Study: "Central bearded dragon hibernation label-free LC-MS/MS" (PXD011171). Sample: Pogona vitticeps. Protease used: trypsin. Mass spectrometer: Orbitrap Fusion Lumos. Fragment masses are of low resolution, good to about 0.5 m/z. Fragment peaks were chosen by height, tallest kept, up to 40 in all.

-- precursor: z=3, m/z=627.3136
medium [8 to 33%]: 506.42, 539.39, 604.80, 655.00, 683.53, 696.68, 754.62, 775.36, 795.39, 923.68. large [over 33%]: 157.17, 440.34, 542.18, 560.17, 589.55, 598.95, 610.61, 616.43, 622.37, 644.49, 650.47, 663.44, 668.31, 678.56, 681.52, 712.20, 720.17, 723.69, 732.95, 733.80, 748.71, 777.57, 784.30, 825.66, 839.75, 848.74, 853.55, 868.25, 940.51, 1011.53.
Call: ALQELENAASGDAAVHQR (prob. 99%)
Modified residues: none
Monoisotopic mass: 1878.9184 Da
Intensity explained: 45%
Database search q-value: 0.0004
Organism: Pogona vitticeps
Observed mass: 1878.919 Da
Order not shown by the fragments: A1-L2, L5-E6, A9-S10, G11-D12, H16-R18
Fragment matches:
  157.17 a2 or y1-H2O
  440.34 y3
  506.42 y10++
  539.39 y4
  542.18 y11++
  598.95 y12++
  610.61 y5
  663.44 y13++ or y6-H2O
  681.52 y6
  720.17 y14++
  784.30 y15++
  848.74 y16++
  853.55 y8
  923.68 b9-NH3 or y9-NH3
  940.51 y9 or b9
  1011.53 y10